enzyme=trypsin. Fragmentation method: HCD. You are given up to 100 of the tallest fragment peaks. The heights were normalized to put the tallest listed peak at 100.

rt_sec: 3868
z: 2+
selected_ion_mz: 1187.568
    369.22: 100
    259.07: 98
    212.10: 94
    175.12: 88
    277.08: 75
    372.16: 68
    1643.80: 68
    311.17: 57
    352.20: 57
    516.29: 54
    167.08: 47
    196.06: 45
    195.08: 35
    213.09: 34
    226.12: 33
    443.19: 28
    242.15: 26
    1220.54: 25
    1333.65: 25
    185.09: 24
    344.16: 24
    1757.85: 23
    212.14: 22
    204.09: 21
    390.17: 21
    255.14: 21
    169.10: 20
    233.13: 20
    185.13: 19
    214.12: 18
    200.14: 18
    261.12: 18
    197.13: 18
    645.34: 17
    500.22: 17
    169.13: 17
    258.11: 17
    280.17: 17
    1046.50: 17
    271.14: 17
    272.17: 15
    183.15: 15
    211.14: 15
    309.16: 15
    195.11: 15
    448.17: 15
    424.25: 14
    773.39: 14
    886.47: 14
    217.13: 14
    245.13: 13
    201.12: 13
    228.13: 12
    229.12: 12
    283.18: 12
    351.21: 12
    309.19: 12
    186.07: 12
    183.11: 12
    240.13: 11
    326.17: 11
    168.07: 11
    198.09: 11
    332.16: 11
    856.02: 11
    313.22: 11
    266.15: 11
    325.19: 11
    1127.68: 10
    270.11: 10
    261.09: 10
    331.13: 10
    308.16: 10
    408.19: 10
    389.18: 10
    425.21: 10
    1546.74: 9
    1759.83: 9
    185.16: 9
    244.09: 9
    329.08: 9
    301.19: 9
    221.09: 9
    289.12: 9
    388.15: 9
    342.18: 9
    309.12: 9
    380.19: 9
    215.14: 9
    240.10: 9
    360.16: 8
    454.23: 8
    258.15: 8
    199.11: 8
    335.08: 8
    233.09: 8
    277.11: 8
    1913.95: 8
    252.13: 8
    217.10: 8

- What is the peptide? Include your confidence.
  EM(ox)LAGVNPNVIC(pam)C(cam)LQEFPPR (90%)

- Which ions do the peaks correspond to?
  175.12	y(1)
185.13	int LA
195.11	int PP
212.10	int NP
213.09	b(2)-CH4SO
214.12	int VN
217.13	int FP-CO
228.13	int AGV
233.13	int M(ox)L-CO
240.10	int QE-H2O
242.15	int LQ
245.13	int FP
255.14	y(2)-NH3
258.11	int QE
259.07	b(2)-H2O
261.12	int M(ox)L
271.14	int GVN
272.17	y(2)
277.08	b(2)
311.17	int VNP
332.16	int M(ox)LA
335.08	int C(pam)C(cam)
342.18	int AGVN
351.21	y(3)-H2O
352.20	y(3)-NH3
369.22	y(3)
372.16	b(3)-H2O
389.18	int M(ox)LAG
390.17	b(3)
424.25	int PNVI
425.21	int VNPN
443.19	b(4)-H2O
448.17	int IC(pam)C(cam)
454.23	b(5)-CH4SO
500.22	b(5)-H2O
516.29	y(4)
645.34	y(5)
773.39	y(6)
886.47	y(7)
1046.50	y(8)
1220.54	y(9)
1333.65	y(10)
1546.74	y(12)
1643.80	y(13)
1757.85	y(14)
1913.95	y(16)